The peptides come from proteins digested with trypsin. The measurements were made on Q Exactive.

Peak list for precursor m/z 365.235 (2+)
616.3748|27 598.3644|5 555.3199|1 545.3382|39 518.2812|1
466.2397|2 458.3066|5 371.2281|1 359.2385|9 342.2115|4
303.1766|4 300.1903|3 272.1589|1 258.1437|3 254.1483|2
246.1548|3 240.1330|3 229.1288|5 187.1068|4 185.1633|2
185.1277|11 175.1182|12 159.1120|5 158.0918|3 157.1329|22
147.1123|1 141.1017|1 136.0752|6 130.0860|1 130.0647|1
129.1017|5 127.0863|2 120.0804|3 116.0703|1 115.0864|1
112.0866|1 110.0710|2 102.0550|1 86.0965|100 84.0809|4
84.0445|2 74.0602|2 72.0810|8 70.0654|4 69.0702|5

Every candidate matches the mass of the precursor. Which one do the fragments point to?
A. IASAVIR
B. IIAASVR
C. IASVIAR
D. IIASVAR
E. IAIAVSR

It's C: IASVIAR. The matched b and y ions number 6 for A, 2 for B, 9 for C, 3 for D and 4 for E.

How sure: very high, 99%
Assignments:
* 72.08 = imm. V
* 86.10 = imm. L/I
* 112.09 = imm. R-NH3
* 157.13 = a2
* 158.09 = y1-NH3
* 159.11 = internal-SV-CO
* 175.12 = y1
* 185.13 = b2
* 187.11 = internal-SV
* 229.13 = y2-NH3
* 240.13 = internal-ASV-H2O
* 246.15 = y2
* 254.15 = b3-H2O
* 258.14 = internal-ASV
* 272.16 = b3
* 300.19 = internal-SVI
* 342.21 = y3-NH3
* 359.24 = y3
* 371.23 = b4
* 458.31 = y4
* 545.34 = y5
* 598.36 = y6-H2O
* 616.37 = y6